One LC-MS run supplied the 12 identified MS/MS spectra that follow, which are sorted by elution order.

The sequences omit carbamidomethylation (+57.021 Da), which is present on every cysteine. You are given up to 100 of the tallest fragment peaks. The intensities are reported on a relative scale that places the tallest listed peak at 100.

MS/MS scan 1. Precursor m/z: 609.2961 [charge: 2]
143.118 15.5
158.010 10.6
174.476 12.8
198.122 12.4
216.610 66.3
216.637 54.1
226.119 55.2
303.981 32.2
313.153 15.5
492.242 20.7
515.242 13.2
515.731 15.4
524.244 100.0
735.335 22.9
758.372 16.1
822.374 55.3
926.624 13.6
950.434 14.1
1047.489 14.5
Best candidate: AVPQSPENM[+15.9949]TK, strong, 90%
Fragment assignments: y6+ (735.335) | y7+ (822.374) | y8+ (950.434) | y9+ (1047.489) | y9++ (524.244) | y7-CH4SO+ (758.372) | y9-H2O++ (515.242) | y9-NH3++ (515.731) | a2+ (143.118) | PQ internal (226.119) | PQS internal (313.153)

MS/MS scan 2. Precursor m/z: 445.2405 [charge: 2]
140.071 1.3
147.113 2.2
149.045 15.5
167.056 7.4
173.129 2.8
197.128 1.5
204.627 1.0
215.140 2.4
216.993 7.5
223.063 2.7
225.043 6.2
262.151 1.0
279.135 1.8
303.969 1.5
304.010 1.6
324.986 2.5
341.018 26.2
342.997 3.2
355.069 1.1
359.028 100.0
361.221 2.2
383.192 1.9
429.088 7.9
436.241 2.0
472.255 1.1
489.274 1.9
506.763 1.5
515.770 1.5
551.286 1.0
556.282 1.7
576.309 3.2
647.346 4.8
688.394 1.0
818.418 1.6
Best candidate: ELASQVSR, strong, 90%
Fragment assignments: y2+ (262.151) | y3+ (361.221) | y4+ (489.274) | y5+ (576.309) | y6+ (647.346) | y4-NH3+ (472.255) | b4-H2O+ (383.192) | a2+ (215.140) | prec-H2O++ (436.241)

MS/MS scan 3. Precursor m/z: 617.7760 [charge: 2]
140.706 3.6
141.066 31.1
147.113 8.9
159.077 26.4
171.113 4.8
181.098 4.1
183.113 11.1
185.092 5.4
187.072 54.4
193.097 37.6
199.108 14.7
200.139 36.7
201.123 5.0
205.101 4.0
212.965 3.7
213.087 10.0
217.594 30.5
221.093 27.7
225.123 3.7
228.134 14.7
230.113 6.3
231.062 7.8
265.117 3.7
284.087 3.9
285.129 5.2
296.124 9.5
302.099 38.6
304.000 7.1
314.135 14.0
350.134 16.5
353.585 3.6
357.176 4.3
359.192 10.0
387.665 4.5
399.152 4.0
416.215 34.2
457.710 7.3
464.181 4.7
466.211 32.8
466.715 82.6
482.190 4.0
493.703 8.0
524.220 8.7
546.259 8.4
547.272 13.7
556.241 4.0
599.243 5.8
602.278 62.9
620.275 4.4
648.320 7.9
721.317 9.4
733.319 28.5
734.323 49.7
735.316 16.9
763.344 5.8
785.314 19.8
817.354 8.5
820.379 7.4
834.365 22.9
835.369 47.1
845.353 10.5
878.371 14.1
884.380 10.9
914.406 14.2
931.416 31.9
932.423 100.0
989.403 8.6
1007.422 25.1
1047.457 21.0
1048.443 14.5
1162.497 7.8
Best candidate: NLEDDTPSESK, strong, 90%
Fragment assignments: y1+ (147.113) | y5+ (547.272) | y6+ (648.320) | y7+ (763.344) | y8+ (878.371) | y9+ (1007.422) | b2+ (228.134) | b3+ (357.176) | y9-H2O+ (989.403) | a2+ (200.139)

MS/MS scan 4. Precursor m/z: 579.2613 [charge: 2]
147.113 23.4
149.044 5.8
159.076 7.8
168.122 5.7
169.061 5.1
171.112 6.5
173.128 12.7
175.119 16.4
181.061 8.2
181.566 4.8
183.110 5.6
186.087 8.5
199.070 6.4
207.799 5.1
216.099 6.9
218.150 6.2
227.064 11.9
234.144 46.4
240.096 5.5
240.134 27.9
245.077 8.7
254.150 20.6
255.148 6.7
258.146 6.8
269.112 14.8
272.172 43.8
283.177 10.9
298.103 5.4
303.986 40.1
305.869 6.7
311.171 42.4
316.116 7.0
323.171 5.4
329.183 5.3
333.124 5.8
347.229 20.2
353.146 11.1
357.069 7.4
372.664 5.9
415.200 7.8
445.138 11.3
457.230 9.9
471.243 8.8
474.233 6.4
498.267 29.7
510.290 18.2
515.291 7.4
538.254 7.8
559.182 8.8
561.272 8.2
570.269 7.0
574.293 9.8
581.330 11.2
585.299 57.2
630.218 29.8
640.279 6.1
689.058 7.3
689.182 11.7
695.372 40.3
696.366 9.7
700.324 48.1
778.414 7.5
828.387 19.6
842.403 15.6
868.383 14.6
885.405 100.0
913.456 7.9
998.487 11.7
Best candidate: EDAM[+15.9949]NAYISK, very strong, 99%
Fragment assignments: y1+ (147.113) | y2+ (234.144) | y3+ (347.229) | y4+ (510.290) | y5+ (581.330) | y6+ (695.372) | y7+ (842.403) | y8+ (913.456) | y8++ (457.230) | b2+ (245.077) | b3+ (316.116) | y7-CH4SO+ (778.414) | b2-H2O+ (227.064) | b3-H2O+ (298.103) | b4-H2O+ (445.138) | b5-H2O+ (559.182) | b6-H2O+ (630.218) | AM[+15.9949]N internal (333.124)
Apparently also in the isolation window: ASLGQDSPEPR, 2+, precursor 578.78. Ions: b2+ (159.076) | y1+ (175.119) | y2+ (272.172) | b4+ (329.183) | y4+ (498.267) | y5+ (585.299) | y6+ (700.324) | y7+ (828.387) | y8+ (885.405) | y9+ (998.487)

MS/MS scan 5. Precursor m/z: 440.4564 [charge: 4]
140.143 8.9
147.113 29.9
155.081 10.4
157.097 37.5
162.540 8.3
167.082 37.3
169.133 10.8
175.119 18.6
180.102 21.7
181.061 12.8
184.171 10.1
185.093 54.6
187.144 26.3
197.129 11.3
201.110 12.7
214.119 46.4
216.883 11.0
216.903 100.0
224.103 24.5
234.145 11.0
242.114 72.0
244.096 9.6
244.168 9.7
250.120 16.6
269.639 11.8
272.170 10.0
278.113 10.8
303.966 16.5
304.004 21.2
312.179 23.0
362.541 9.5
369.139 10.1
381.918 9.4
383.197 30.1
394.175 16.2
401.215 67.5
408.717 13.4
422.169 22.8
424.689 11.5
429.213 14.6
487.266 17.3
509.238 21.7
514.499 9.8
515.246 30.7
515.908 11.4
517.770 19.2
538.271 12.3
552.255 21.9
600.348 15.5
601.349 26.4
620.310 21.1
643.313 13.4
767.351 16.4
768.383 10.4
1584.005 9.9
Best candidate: SQEELREDAYHPER, strong, 90%
Fragment assignments: y1+ (175.119) | y3+ (401.215) | y3++ (201.110) | y4+ (538.271) | y4++ (269.639) | y10++ (643.313) | y10+++ (429.213) | y12+++ (515.246) | y3-H2O+ (383.197)

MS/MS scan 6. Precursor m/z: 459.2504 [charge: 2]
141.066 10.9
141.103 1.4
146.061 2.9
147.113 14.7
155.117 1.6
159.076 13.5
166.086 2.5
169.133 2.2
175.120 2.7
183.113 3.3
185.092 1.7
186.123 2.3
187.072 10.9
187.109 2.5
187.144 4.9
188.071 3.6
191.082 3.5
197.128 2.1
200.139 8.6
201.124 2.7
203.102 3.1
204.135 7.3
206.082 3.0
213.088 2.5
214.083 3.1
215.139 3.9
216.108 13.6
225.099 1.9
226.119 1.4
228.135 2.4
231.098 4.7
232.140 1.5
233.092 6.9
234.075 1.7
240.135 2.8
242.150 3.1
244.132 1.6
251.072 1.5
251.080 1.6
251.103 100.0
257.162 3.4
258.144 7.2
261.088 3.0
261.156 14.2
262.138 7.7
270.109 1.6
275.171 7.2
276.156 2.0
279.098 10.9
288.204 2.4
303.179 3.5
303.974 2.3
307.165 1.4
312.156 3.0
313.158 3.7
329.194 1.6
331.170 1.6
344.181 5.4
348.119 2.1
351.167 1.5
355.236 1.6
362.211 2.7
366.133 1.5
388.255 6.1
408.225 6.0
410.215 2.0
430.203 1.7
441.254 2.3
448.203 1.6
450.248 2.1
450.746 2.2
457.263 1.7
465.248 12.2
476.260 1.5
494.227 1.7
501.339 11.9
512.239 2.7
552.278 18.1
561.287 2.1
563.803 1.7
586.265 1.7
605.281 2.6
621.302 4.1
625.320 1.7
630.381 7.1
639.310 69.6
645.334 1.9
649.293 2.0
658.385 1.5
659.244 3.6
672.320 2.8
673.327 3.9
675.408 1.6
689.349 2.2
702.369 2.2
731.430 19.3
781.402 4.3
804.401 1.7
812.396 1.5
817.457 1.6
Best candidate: GETELIQK, very strong, 99%
Fragment assignments: y1+ (147.113) | y2+ (275.171) | y3+ (388.255) | y4+ (501.339) | y5+ (630.381) | y6+ (731.430) | b2+ (187.072) | y2-H2O+ (257.162) | y2-NH3+ (258.144) | b3-H2O+ (270.109) | b5-H2O+ (512.239) | b6-H2O+ (625.320) | a2+ (159.076) | prec-H2O++ (450.248) | prec-H2O++ iso1 (450.746)
Apparently also in the isolation window: DYSSGFGGK, 2+, precursor 459.20. Ions: y2+ (204.135) | y3+ (261.156) | b2+ (279.098) | y4+ (408.225) | y5+ (465.248) | y6+ (552.278) | y7+ (639.310)

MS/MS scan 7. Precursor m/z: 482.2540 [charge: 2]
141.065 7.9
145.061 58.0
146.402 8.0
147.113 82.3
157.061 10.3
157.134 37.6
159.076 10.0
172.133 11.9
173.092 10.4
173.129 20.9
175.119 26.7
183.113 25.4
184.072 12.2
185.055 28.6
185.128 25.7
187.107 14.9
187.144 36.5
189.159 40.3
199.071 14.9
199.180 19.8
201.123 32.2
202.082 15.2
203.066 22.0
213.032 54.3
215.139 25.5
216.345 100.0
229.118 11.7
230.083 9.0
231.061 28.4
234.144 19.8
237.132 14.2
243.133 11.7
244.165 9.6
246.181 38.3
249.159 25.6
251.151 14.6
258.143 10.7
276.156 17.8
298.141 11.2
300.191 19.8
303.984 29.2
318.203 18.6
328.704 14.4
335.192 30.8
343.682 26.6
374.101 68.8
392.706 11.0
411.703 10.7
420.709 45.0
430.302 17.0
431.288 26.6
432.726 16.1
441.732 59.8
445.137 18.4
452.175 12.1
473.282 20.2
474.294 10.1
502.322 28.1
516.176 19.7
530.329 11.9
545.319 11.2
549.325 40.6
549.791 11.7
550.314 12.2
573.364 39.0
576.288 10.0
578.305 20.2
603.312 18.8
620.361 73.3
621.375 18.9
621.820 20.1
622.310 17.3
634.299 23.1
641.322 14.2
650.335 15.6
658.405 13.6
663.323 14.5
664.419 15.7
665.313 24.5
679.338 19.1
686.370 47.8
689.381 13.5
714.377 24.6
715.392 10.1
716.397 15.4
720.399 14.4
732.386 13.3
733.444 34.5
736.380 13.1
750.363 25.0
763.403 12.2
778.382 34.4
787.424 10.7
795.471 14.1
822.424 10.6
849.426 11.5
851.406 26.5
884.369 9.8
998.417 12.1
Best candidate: DDLATITSK, strong, 90%
Fragment assignments: y1+ (147.113) | y2+ (234.144) | y3+ (335.192) | y5+ (549.325) | y6+ (620.361) | y7+ (733.444) | b2+ (231.061) | a2+ (203.066)

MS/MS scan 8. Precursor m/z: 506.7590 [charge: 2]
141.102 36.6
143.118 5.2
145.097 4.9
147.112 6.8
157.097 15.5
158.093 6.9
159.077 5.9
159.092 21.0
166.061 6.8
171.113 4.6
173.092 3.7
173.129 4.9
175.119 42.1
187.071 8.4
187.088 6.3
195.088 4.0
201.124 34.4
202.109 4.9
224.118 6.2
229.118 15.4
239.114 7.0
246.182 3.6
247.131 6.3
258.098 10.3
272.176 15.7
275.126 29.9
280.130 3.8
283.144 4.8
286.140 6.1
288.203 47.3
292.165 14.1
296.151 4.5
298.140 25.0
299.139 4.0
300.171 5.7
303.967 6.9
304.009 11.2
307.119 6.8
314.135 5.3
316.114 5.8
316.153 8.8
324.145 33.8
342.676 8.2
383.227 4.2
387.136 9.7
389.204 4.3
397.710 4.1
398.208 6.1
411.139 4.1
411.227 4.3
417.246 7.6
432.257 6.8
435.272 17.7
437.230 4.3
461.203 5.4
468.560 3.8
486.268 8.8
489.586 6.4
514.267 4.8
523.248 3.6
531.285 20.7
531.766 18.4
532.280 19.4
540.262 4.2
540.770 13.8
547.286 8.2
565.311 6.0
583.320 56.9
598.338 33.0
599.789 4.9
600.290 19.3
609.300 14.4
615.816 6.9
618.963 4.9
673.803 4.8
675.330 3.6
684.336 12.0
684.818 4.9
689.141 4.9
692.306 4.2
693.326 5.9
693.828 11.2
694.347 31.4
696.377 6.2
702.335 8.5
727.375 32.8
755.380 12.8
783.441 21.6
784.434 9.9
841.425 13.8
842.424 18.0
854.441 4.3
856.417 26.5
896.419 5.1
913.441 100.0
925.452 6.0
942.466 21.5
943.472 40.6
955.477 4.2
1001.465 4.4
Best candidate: VGEEYFLR, very strong, 99%
Fragment assignments: y1+ (175.119) | y2+ (288.203) | y3+ (435.272) | y4+ (598.338) | y5+ (727.375) | y6+ (856.417) | y7+ (913.441) | b2+ (157.097) | b3+ (286.140) | y1-NH3+ (158.093) | y7-NH3+ (896.419) | GEE internal (316.114)
Apparently also in the isolation window: DLSLPPVDR, 2+, precursor 506.28. Ions: b2+ (229.118) | b3+ (316.153) | y4+ (486.268) | y5+ (583.320) | y7+ (783.441)

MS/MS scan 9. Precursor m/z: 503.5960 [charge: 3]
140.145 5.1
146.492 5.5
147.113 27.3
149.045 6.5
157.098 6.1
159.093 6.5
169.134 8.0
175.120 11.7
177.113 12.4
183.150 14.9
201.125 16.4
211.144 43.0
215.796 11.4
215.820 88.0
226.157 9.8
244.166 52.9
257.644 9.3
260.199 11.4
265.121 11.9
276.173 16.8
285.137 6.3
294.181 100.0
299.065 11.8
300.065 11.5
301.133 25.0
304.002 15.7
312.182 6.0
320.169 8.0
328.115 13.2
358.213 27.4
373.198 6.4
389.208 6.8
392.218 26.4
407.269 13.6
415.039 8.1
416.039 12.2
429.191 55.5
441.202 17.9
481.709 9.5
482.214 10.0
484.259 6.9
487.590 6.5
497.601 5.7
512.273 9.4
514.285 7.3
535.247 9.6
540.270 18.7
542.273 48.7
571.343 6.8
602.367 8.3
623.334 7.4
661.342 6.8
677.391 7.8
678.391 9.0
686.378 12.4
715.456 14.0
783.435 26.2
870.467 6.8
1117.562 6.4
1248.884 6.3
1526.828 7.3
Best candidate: YHQIPSPDDLVPK, very strong, 99%
Fragment assignments: y1+ (147.113) | y2+ (244.166) | y5+ (571.343) | y6+ (686.378) | y7+ (783.435) | y7++ (392.218) | y8+ (870.467) | y9++ (484.259) | b2+ (301.133) | b3+ (429.191) | b4+ (542.273) | b5++ (320.169) | y2-H2O+ (226.157) | prec-H2O+++ (497.601) | PDD internal (328.115) | PDDL internal (441.202) | PDDLV internal (540.270)

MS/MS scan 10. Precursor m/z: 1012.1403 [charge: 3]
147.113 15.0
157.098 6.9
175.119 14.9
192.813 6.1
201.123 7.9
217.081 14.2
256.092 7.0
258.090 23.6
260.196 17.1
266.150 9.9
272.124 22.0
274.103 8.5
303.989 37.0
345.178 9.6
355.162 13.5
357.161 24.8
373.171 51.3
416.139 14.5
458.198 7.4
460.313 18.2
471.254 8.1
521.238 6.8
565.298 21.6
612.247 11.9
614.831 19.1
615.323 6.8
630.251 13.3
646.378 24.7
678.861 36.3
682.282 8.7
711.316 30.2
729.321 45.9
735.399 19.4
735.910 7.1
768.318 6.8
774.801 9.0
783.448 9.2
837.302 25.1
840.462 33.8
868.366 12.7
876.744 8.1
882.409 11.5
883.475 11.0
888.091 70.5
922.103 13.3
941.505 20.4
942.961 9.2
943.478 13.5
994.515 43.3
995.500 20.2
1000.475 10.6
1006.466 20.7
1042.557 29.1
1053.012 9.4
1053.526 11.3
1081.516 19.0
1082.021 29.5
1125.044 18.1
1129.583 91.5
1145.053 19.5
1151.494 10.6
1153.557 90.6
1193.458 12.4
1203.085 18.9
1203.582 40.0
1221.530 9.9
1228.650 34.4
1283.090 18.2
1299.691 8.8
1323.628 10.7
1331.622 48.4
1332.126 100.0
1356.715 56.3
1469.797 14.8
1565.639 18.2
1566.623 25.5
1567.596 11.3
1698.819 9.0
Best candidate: VGDTPCVGSGGYADNDIGAVSTTGHGESILK, very strong, 99%
Fragment assignments: y1+ (147.113) | y2+ (260.196) | y4+ (460.313) | y6+ (646.378) | y7+ (783.448) | y8+ (840.462) | y9+ (941.505) | y9++ (471.254) | y10+ (1042.557) | y11+ (1129.583) | y11++ (565.298) | y12+ (1228.650) | y12++ (614.831) | y13+ (1299.691) | y14+ (1356.715) | y14++ (678.861) | y15+ (1469.797) | y15++ (735.399) | y19++ (942.961) | y21++ (1053.012) | y22++ (1081.516) | y23++ (1125.044) | y24++ (1153.557) | y25++ (1203.085) | y26++ (1283.090) | y27++ (1331.622) | b2+ (157.098) | b3+ (272.124) | b4+ (373.171) | b6+ (630.251) | b7+ (729.321) | b13+ (1221.530) | b16+ (1565.639) | y24-NH3++ (1145.053) | b4-H2O+ (355.162) | b6-H2O+ (612.247) | b7-H2O+ (711.316) | a4+ (345.178) | prec-NH3+++ (1006.466) | SI internal (201.123) | DT internal (217.081) | GDT-H2O internal (256.092) | PC internal (258.090) | GDT internal (274.103) | PCV internal (357.161) | ADND internal (416.139) | y22++ iso1 (1082.021) | y25++ iso1 (1203.582) | y27++ iso1 (1332.126)

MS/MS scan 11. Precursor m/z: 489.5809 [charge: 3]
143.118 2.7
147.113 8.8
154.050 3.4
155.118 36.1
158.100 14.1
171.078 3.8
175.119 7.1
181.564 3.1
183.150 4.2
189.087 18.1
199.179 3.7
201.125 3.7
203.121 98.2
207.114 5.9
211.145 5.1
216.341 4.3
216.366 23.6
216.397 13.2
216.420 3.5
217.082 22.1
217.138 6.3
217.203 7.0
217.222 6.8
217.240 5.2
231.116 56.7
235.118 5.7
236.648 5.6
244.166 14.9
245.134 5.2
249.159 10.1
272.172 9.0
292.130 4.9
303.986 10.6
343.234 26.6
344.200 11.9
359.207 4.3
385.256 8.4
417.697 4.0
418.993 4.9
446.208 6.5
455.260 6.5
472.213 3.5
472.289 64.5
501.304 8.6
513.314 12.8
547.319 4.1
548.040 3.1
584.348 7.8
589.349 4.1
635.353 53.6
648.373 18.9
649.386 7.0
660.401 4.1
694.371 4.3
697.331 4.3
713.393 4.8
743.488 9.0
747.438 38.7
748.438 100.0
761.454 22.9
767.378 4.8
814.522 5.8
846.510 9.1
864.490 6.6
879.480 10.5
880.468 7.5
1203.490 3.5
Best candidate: AAYTAFEEAQLPR, strong, 90%
Fragment assignments: y1+ (175.119) | y2+ (272.172) | y3+ (385.256) | y4+ (513.314) | y5+ (584.348) | y6+ (713.393)

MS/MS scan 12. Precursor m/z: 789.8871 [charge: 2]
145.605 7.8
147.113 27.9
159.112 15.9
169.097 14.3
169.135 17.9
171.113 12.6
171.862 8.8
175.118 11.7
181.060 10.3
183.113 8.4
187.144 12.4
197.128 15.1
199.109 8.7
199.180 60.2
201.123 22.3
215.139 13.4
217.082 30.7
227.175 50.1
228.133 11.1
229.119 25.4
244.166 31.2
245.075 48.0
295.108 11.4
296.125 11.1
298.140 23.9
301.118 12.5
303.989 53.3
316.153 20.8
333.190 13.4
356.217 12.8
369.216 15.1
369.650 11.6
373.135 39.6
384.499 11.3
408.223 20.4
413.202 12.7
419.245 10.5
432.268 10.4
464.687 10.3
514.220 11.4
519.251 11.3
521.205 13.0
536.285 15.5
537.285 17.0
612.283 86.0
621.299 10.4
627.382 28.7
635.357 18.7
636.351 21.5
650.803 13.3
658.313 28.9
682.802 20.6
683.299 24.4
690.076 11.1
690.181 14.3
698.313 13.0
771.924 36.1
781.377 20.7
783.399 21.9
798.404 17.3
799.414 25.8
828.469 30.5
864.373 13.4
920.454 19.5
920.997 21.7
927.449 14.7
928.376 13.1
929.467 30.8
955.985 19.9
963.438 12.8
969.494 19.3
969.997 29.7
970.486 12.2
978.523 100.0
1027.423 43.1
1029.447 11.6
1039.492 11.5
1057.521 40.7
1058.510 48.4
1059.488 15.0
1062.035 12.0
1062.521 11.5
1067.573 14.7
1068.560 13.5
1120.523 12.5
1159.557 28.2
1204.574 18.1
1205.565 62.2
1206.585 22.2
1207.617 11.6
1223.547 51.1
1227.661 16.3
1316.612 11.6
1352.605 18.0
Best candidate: LLEPVVCM[+15.9949]SDMLR, very strong, 99%
Fragment assignments: y1+ (175.118) | y3+ (419.245) | y5+ (621.299) | y7+ (928.376) | y7++ (464.687) | y8+ (1027.423) | y8++ (514.220) | y10+ (1223.547) | y10++ (612.283) | y11+ (1352.605) | b2+ (227.175) | b3+ (356.217) | y7-CH4SO+ (864.373) | y8-CH4SO+ (963.438) | y10-CH4SO+ (1159.557) | y10-H2O+ (1205.565) | a2+ (199.180) | prec-NH3++ (781.377)
Apparently also in the isolation window: DEQFEEYVQNFK, 2+, precursor 788.35. Ions: y1+ (147.113) | b2+ (245.075) | b3+ (373.135) | y3+ (408.223) | y4+ (536.285) | y7+ (927.449)

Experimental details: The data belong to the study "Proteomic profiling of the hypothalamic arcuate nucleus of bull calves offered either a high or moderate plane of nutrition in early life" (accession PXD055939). Sample species: Bos taurus. The sample: material: hypothalamic arcuate nucleus. The protease here was trypsin. Spectra were acquired by HCD fragmentation; the instrument was Q Exactive HF.